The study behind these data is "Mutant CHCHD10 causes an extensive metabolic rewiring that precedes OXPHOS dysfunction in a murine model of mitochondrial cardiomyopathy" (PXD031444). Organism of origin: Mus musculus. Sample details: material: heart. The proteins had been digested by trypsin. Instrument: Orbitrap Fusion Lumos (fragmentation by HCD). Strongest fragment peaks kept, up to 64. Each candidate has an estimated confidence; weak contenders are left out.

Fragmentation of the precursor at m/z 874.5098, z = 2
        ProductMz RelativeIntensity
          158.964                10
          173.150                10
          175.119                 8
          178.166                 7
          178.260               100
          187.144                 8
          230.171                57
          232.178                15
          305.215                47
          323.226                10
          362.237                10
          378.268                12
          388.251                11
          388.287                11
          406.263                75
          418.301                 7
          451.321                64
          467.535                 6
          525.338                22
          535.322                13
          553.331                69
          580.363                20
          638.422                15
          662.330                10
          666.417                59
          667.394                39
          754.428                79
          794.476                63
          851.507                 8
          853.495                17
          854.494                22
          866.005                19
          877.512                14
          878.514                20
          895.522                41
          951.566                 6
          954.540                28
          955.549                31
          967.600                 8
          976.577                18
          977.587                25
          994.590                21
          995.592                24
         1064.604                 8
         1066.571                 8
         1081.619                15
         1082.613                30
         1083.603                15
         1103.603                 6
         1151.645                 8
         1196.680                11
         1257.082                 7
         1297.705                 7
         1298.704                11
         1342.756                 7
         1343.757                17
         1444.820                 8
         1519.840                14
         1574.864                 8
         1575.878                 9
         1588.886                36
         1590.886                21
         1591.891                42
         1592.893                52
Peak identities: 451.321 (y1 +K(+304.21)); 580.363 (y2 +E); 667.394 (y3 +S); 754.428 (y4 +S); 853.495 (y5 +V); 954.540 (y6 +T); 1342.756 (y9 +FLQ); 406.263 (b1 +(+304.21)-T); 553.331 (b2 +F); 666.417 (b3 +L); 794.476 (b4 +Q); 895.522 (b5 +T); 994.590 (b6 +V); 1081.619 (b7 +S); 1297.705 (b9 +SE); 535.322 (b2-H2O); 877.512 (b5-H2O); 976.577 (b6-H2O); 1064.604 (b7-NH3); 378.268 (a1); 525.338 (a2); 638.422 (a3); 305.215 (intact tag); 955.549 (y6+i); 995.592 (b6+i); 1298.704 (b9+i)
Matches:
1. (+304.21)-TFLQTVSSEK(+304.21) [firm, 99%]
Elemental formula: C66[13C]14H132N14[15N]4O24
Intensity explained: 55%
Backbone bonds with an ion: 9 of 9
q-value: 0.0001
Source protein: Large ribosomal subunit protein mL53 (Mrpl53, Q9D1H8)
Neutral mass: 1747.005 Da
Order not shown by the fragments: none